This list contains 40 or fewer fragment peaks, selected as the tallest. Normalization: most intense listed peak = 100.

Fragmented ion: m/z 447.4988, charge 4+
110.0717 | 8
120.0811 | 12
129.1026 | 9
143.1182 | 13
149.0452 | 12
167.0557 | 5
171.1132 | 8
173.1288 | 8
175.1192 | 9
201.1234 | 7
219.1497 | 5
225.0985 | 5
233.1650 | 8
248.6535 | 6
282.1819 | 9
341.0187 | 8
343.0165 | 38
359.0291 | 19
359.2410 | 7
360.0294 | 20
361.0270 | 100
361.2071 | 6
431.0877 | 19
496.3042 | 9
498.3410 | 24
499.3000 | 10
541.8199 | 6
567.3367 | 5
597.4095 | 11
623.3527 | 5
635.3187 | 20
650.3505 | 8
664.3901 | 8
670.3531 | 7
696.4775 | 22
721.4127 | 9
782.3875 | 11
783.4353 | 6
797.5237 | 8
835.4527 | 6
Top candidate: LGLASHLM(ox)LNGPAHIAR (99%)
Modified residues: oxidation on M8
Chemical formula: C78H131N25O21S
Theoretical neutral mass: 1785.9672 Da
Share of listed intensity explained: 18%
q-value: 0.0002
Protein match: Uncharacterized protein (VC_1492, Q9KRZ1)
Taxon: Vibrio cholerae
Precursor neutral mass: 1785.966 Da
Annotation:
y1	175.1192
y3	359.2410
y4	496.3042
y4^2+	248.6535
y5	567.3367
y6	664.3901
y7	721.4127
y7^2+	361.2071
y8	835.4527
b2	171.1132
a2	143.1182
imm. H	110.0717

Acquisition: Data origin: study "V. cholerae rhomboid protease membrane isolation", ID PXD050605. The sample was sourced from Vibrio cholerae O1 biovar El Tor str. N16961. Recorded for this sample: strain: N16961; material: membrane fraction; fraction: gel band 10. The enzyme used for digestion was trypsin. Spectrometer: Orbitrap Fusion Lumos.